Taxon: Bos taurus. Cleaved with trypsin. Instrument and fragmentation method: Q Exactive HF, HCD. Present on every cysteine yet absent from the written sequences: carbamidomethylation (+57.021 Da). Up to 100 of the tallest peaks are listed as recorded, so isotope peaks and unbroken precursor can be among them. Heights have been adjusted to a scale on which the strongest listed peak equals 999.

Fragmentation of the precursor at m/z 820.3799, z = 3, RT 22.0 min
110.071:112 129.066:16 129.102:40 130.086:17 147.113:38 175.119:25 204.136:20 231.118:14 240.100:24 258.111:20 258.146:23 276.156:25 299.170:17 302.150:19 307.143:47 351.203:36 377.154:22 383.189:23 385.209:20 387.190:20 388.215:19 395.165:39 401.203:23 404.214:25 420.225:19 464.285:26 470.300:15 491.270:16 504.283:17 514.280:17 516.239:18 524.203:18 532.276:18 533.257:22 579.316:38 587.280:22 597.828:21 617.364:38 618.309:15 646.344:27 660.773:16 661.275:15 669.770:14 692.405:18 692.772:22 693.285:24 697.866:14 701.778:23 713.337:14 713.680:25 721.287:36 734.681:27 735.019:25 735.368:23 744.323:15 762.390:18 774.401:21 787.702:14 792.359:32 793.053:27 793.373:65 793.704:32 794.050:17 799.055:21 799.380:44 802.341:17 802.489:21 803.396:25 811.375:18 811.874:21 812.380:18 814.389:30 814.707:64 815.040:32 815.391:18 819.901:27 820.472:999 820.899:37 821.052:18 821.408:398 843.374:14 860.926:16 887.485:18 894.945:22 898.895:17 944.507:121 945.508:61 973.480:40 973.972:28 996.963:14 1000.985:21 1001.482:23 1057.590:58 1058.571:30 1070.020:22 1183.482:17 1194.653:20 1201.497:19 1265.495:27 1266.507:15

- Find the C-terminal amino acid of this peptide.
  Lysine (K)

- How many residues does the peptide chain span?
  Residue count: 20.

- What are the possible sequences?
  - EQHM(+15.99)EHQEAEHLGLQLEQEK [0.99]

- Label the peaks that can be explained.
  [(110.071, "imm(H)"), (129.102, "y1-H2O"), (130.086, "y1-NH3"), (147.113, "y1"), (240.100, "b2-H2O"), (258.111, "b2"), (258.146, "y2-H2O"), (276.156, "y2"), (299.170, "int(GLQ)"), (377.154, "b3-H2O"), (387.190, "y3-NH3"), (395.165, "b3"), (404.214, "y3"), (516.239, "y4-NH3"), (524.203, "b8-H2O 2+"), (533.257, "y4"), (597.828, "y10 2+"), (646.344, "y5"), (692.772, "b11-H2O 2+"), (697.866, "y12 2+"), (701.778, "b11 2+"), (734.681, "y18 3+"), (735.019, "y18 3+ isotope"), (762.390, "y13 2+"), (774.401, "y6"), (814.389, "precursor-H2O 3+"), (814.707, "precursor-NH3 3+"), (815.040, "precursor-NH3 3+ isotope"), (843.374, "b14 2+"), (887.485, "y7"), (894.945, "y15 2+"), (898.895, "b15-NH3 2+"), (944.507, "y8"), (945.508, "y8 isotope"), (1057.590, "y9"), (1194.653, "y10"), (1201.497, "b10-CH4SO"), (1265.495, "b10"), (1266.507, "b10 isotope")]